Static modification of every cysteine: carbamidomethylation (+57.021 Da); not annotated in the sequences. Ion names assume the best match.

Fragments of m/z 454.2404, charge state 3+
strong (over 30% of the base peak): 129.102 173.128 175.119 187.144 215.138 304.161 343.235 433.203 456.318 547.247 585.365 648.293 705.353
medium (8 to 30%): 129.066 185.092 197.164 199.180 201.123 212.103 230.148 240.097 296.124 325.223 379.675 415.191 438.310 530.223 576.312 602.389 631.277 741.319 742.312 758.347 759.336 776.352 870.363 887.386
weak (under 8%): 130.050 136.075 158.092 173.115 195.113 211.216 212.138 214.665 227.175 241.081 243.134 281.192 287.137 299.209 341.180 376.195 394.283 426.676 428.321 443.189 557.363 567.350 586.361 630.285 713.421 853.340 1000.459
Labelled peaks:
y1	175.119
y2	304.161
y3	433.203
y4	547.247
y5	648.293
y6	776.352
b2	230.148
b3	343.235
b4	456.318
b5	585.365
b6	713.421
y1-NH3	158.092
y2-NH3	287.137
y3-H2O	415.191
y4-NH3	530.223
y5-H2O	630.285
y5-NH3	631.277
y6-H2O	758.347
y6-NH3	759.336
y6-H2O 2+	379.675
y7-H2O	887.386
y8-H2O	1000.459
b2-H2O	212.138
b3-H2O	325.223
b4-H2O	438.310
b5-H2O	567.350
a4	428.321
a5	557.363
TL-CO internal	187.144
LI-CO internal	199.180
TL internal	215.138
LI internal	227.175
IE internal	243.134
Top hit: KTLIEQTNEER
Reliability: firm, 99%
Mods: none
Calculated mass: 1359.6994 Da
Share of listed intensity explained: 63%
Bond coverage: 9 of 10
Organism: Canis lupus
Peptide ends: one end was not made by the enzyme
Stretches of unproven order: K1-T2

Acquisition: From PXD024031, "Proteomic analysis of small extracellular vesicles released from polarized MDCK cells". Source organism: Canis lupus familiaris. Conditions of this sample: strain: MDCK; material: small extracellular vesicles (100,000 g pellet) from conditioned medium; medium: culture medium without fetal bovine serum. Digest: trypsin. Note that the instrument was Q Exactive.